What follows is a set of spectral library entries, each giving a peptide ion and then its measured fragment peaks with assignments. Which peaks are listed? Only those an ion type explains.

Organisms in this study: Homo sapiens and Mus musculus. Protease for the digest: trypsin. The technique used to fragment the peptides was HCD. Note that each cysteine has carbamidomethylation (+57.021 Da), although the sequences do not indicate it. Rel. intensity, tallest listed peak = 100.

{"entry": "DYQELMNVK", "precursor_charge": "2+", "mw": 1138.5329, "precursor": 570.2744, "peak_mz": [101.072, 129.103, 130.087, 136.076, 147.113, 246.091, 246.181, 251.103, 258.107, 261.087, 279.097, 343.198, 359.174, 360.224, 371.194, 407.155, 422.224, 491.265, 604.350, 715.380, 733.391, 844.427, 861.453], "rel": [15, 12, 8, 28, 17, 10, 10, 100, 7, 4, 10, 6, 6, 18, 4, 4, 11, 18, 16, 4, 17, 15, 9], "label": ["Imm-Q", "y1-H2O", "y1-NH3", "Imm-Y", "y1", "int(MN)", "y2", "a2", "int(QE)", "b2-H2O", "b2", "y3-NH3", "int(LMN)", "y3", "int(QEL)", "b3", "y7-H2O^2+", "y4", "y5", "y6-H2O", "y6", "y7-NH3", "y7"]}
Conf.: near certain, 99%

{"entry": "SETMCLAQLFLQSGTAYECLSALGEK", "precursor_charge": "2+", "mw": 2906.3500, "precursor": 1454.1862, "peak_mz": [147.113, 246.128, 274.123, 300.119, 313.188, 318.130, 333.177, 345.160, 393.127, 405.163, 431.159, 446.262, 473.218, 517.300, 591.196, 604.335, 704.272, 722.283, 775.311, 793.323, 877.448, 903.375, 921.380, 1006.488, 1016.458, 1034.467, 1169.553, 1181.534, 1240.588, 1341.637, 1398.661, 1485.694, 1596.729, 1613.753, 1726.841, 1873.917, 1986.999], "rel": [29, 18, 28, 30, 23, 49, 99, 30, 23, 21, 23, 66, 28, 52, 23, 97, 33, 27, 43, 31, 66, 22, 33, 58, 28, 53, 54, 18, 36, 20, 59, 100, 38, 39, 57, 58, 25], "label": ["y1", "int(CL-CO)", "int(CL)", "b3-H2O", "int(LAQ)", "b3", "y3", "int(CLA)", "int(TMC)", "int(MCL)", "b4-H2O", "y4", "int(CLAQ)", "y5", "b5-H2O", "y6", "b6-H2O", "b6", "b7-H2O", "b7", "y8", "b8-H2O", "b8", "y9", "b9-H2O", "b9", "y10", "b10", "y11", "y12", "y13", "y14", "y15-NH3", "y15", "y16", "y17", "y18"]}
Conf.: near certain, 99%

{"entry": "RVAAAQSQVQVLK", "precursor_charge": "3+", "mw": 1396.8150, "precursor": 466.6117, "peak_mz": [101.072, 129.103, 130.087, 147.113, 260.197, 398.252, 441.294, 456.269, 469.288, 586.395, 597.348, 801.486], "rel": [66, 85, 52, 76, 25, 100, 38, 43, 94, 31, 31, 31], "label": ["Imm-Q", "y1-H2O", "y1-NH3", "y1", "y2", "b4", "a5", "y8-H2O^2+", "b5", "y5", "b6", "y7"]}
Conf.: near certain, 99%

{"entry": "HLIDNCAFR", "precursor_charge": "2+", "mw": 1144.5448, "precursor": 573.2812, "peak_mz": [110.072, 120.081, 158.093, 175.119, 223.156, 251.151, 346.224, 564.279, 667.300, 782.326, 895.412, 1008.495], "rel": [100, 7, 4, 24, 72, 57, 13, 4, 29, 23, 70, 37], "label": ["Imm-H", "Imm-F", "y1-NH3", "y1", "a2", "b2", "b3-H2O", "parent-H2O^2+", "y5", "y6", "y7", "y8"]}
Conf.: near certain, 99%

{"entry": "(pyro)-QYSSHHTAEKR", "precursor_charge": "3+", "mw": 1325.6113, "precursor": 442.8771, "peak_mz": [110.072, 136.076, 175.119, 225.098, 247.108, 275.102, 302.674, 303.214, 312.130, 362.139, 362.199, 371.204, 430.731, 432.260, 436.875, 439.734, 483.248, 503.296, 517.763, 526.766, 604.343, 741.403], "rel": [70, 82, 50, 23, 100, 10, 10, 39, 10, 9, 22, 19, 12, 14, 12, 20, 13, 25, 13, 34, 35, 35], "label": ["Imm-H", "Imm-Y", "y1", "int(SH)", "a2", "b2", "y5^2+", "y2", "int(SSH)", "b3", "y6-H2O^2+", "y6^2+", "y7-H2O^2+", "y3", "parent-H2O^3+", "y7^2+", "y8^2+", "y4", "y9-H2O^2+", "y9^2+", "y5", "y6"]}
Conf.: near certain, 99%